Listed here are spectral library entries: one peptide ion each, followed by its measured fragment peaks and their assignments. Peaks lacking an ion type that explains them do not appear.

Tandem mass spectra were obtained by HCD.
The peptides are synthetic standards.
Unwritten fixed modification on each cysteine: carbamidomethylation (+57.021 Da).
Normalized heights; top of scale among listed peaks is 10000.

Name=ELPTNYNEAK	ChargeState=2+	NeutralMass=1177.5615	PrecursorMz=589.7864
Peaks
m/z 199.107, Int. 164 int. PT
m/z 215.138, Int. 1401 a2
m/z 218.149, Int. 210 y2
m/z 225.123, Int. 244 b2-H2O
m/z 243.133, Int. 544 b2
m/z 313.150, Int. 109 int. PTN
m/z 459.718, Int. 401 y8-H2O++
m/z 460.211, Int. 432 y8-NH3++
m/z 461.234, Int. 152 y4
m/z 468.723, Int. 10000 y8++
m/z 525.265, Int. 125 y9++
m/z 624.297, Int. 291 y5
m/z 719.297, Int. 135 int. PTNYNE
m/z 738.339, Int. 467 y6
m/z 839.387, Int. 485 y7
m/z 936.439, Int. 2408 y8
Est. probability: 0.99

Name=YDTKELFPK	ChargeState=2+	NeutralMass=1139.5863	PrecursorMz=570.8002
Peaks
m/z 120.081, Int. 1364 imm. F
m/z 129.102, Int. 5210 y1-H2O
m/z 130.086, Int. 759 y1-NH3
m/z 136.076, Int. 7964 imm. Y
m/z 147.113, Int. 2294 y1
m/z 189.087, Int. 177 int. DT-CO
m/z 212.139, Int. 556 int. TK-H2O
m/z 215.139, Int. 236 int. EL-CO
m/z 217.082, Int. 188 int. DT
m/z 217.133, Int. 129 int. FP-CO
m/z 226.155, Int. 2262 y2-H2O
m/z 227.137, Int. 309 y2-NH3
m/z 230.150, Int. 1265 int. TK
m/z 240.133, Int. 281 int. KE-H2O
m/z 243.134, Int. 817 int. EL
m/z 244.165, Int. 10000 y2
m/z 245.129, Int. 244 int. FP
m/z 251.102, Int. 1915 a2
m/z 258.143, Int. 295 int. KE
m/z 261.159, Int. 122 int. LF
m/z 279.097, Int. 2228 b2
m/z 327.165, Int. 368 int. DTK-H2O
m/z 341.181, Int. 449 int. TKE-H2O
m/z 345.178, Int. 305 int. DTK
m/z 353.218, Int. 127 int. KEL-H2O
m/z 359.193, Int. 568 int. TKE
m/z 362.134, Int. 125 b3-H2O
m/z 371.228, Int. 300 int. KEL
m/z 372.191, Int. 136 int. ELF-H2O
m/z 372.720, Int. 294 y6-NH3++
m/z 380.147, Int. 341 b3
m/z 381.231, Int. 662 y6++
m/z 390.203, Int. 541 int. ELF
m/z 391.234, Int. 1693 y3
m/z 422.751, Int. 264 y7-H2O++
m/z 431.755, Int. 1128 y7++
m/z 474.221, Int. 544 int. DTKE
m/z 489.269, Int. 596 y8++
m/z 490.229, Int. 247 b4-H2O
m/z 504.319, Int. 754 y4
m/z 508.238, Int. 256 b4
m/z 518.297, Int. 1216 int. KELF
m/z 615.352, Int. 428 y5-H2O
m/z 619.267, Int. 545 b5-H2O
m/z 633.361, Int. 2183 y5
m/z 637.281, Int. 1132 b5
m/z 722.370, Int. 242 a6
m/z 732.355, Int. 237 b6-H2O
m/z 750.366, Int. 891 b6
m/z 761.454, Int. 929 y6
m/z 862.504, Int. 1005 y7
m/z 869.445, Int. 172 a7
m/z 879.419, Int. 309 b7-H2O
m/z 897.433, Int. 541 b7
m/z 959.526, Int. 137 y8-H2O
m/z 977.528, Int. 757 y8
Est. probability: 0.99